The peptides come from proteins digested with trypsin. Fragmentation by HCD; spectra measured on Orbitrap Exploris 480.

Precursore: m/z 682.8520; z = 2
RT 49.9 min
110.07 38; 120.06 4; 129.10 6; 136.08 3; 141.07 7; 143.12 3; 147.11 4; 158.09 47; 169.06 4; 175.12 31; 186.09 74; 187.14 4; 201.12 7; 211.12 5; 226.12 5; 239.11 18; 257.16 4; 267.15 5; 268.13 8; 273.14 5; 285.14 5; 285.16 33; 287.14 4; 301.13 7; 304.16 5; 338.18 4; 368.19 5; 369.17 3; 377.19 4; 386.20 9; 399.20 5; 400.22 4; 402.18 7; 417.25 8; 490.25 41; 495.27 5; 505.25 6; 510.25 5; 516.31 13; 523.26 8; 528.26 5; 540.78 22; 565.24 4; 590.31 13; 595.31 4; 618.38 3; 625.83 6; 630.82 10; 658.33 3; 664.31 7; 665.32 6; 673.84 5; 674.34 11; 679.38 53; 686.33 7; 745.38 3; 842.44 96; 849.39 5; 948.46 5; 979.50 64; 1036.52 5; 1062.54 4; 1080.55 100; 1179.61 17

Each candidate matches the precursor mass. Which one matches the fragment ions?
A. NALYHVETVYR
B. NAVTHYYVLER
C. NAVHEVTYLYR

B
Matching the b and y ions to the spectrum gives 6 for A, 20 for B and 9 for C.

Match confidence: very high, 99%
Explained peaks:
mz,ion
110.07,immonium H
136.08,immonium Y
158.09,a2
169.06,b2-NH3
175.12,y1
186.09,b2
201.12,int VT
211.12,int TH-CO
239.11,int TH
257.16,a3
267.15,b3-H2O
268.13,b3-NH3
273.14,int HY-CO
285.16,b3
287.14,y2-NH3
301.13,int HY
304.16,y2
338.18,int VTH
368.19,b4-H2O
369.17,b4-NH3
386.20,b4
400.22,y3-NH3
402.18,int THY
417.25,y3
490.25,y7++
495.27,a5
505.25,b5-H2O
516.31,y4
523.26,b5
540.78,y8++
565.24,int THYY
590.31,y9++
625.83,y10++
658.33,a6
673.84,precursor-H2O++
674.34,precursor-NH3++
679.38,y5
686.33,b6
842.44,y6
849.39,b7
948.46,b8
979.50,y7
1062.54,y8-H2O
1080.55,y8
1179.61,y9